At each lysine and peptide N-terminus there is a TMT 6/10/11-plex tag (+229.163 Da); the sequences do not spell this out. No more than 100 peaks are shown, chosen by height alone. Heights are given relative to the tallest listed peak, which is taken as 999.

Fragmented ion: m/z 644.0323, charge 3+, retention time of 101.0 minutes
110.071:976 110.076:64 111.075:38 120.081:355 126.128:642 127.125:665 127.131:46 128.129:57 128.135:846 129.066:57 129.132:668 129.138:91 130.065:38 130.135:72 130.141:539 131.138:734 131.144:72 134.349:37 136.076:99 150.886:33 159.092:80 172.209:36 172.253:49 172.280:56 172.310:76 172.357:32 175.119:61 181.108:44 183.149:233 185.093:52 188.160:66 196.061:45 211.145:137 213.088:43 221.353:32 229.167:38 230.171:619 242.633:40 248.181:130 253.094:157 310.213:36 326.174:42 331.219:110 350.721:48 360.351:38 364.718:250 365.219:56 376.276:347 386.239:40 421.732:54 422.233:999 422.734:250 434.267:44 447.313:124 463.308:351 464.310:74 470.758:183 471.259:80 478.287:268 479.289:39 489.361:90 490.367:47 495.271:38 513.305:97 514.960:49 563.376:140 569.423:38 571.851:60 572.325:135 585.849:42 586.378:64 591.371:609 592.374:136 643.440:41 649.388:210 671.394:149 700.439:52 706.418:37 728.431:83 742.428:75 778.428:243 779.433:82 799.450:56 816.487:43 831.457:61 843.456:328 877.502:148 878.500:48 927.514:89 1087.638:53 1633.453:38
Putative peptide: TFLHDPLVEWSK
Reliability: 0.99
Other possibilities: nothing close
Modified residues: only the fixed ones
Molecular formula: C86[13C]8H142N18[15N]2O23
Calculated mass: 1929.0766 Da
Share of listed intensity explained: 82%
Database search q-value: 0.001
Residues the ladder does not order: none
Peak labels: b5^2 (422.233), imm. H (110.071), reporter ion (128.135), reporter ion (131.138), reporter ion (129.132), reporter ion (127.125), reporter ion (126.128), tag ion (230.171), b3 (591.371), reporter ion (130.141), imm. F (120.081), y2 (463.308), y1 (376.276), b5 (843.456), b2 (478.287), b4^2 (364.718), b5^2+i (422.734), y4 (778.428), int. PL-28 (183.149), y3 (649.388), b6^2 (470.758), int. HD (253.094), y5 (877.502), a3 (563.376), int. PL (211.145), b3+i (592.374), b1 (331.219), reporter ion (129.138), b4 (728.431), y4+i (779.433), imm. W (159.092), b6^2+i (471.259), y2+i (464.310), reporter ion (130.135), reporter ion (131.144), reporter ion (128.129), b4^2+i (365.219), y7 (1087.638), a4 (700.439), int. DP-28 (185.093), y5+i (878.500), reporter ion (127.131), int. DP (213.088), int. DPL (326.174), b2+i (479.289), imm. H+i (111.075), int. PLV (310.213)

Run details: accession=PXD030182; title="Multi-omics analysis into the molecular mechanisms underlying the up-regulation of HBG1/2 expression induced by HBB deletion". The biological source of the sample is Homo sapiens. The sample: strain: HUDEP2; material: cells; mixed conditions: wild type and HBB knockout. Proteins were subjected to digestion with trypsin. Run on LTQ Orbitrap, fragmented with HCD.